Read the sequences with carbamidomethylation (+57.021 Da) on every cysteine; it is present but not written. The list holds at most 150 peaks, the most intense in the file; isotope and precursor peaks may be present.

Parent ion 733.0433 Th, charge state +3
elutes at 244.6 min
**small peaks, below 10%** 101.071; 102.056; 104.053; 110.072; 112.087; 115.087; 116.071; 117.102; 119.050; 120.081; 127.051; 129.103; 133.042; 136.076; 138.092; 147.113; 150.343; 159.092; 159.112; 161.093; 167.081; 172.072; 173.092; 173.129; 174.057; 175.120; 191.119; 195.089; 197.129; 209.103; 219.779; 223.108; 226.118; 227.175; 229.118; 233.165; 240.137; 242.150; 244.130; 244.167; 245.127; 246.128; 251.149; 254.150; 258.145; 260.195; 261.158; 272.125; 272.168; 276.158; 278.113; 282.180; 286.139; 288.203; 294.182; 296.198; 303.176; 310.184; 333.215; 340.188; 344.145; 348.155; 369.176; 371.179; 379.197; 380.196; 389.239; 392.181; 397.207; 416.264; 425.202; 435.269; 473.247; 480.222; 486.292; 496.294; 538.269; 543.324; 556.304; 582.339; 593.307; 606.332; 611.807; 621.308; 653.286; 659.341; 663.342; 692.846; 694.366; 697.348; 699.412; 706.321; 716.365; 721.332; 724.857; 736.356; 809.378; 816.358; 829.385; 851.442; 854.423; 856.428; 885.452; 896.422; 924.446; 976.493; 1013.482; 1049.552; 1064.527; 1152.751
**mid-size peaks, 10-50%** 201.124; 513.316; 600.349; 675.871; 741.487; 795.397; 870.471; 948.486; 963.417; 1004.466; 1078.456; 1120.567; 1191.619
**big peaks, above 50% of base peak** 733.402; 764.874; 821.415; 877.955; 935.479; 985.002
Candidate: EVVDILGSYLSEGNVSPLQR plus a sodium ion in place of a proton (+21.982 Da), site not determined
Assignment confidence: probable
Protein match: Peptidase M16 inactive domain-containing protein (TGRH88_040030, A0A7J6JYV5) | Protein positions: 394-413 | Protein's organism: Toxoplasma gondii
Fragment matches: 175.120 (y1), 303.176 (y2), 416.264 (y3), 513.316 (y4), 600.349 (y5), 699.412 (y6), 870.471 (y8), 692.846 (y12 2+), 736.356 (y13 2+), 764.874 (y14 2+), 821.415 (y15 2+), 877.955 (y16 2+), 935.479 (y17 2+), 985.002 (y18 2+), 229.118 (b2), 556.304 (b5), 976.493 (b9), 496.294 (y4-NH3), 582.339 (y5-H2O), 1004.466 (y9-NH3), 425.202 (b4-H2O), 102.056 (a1), 201.124 (a2), 172.072 (internal GN), 227.175 (internal IL), 240.137 (internal LGS-H2O), 242.150 (internal LQ), 258.145 (internal LGS), 101.071 (imm. Q), 112.087 (imm. R-NH3), 136.076 (imm. Y)

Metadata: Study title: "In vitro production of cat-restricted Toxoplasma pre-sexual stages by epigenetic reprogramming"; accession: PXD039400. The study covers Homo sapiens and Toxoplasma gondii RH. Experimental condition: strain: RH AP2XII-1 mAID / AP2XI-2 mAID; material: infected human foreskin fibroblast cells; genotype: AP2XII-1 and AP2XI-2 conditional double knockdown (auxin-inducible degron); treatment: indole-3-acetic acid (AP2 depletion); time: 48 h; medium: DMEM with 10% fetal bovine serum. Enzymatic digestion was performed using trypsin. MS/MS acquired on Q Exactive HF.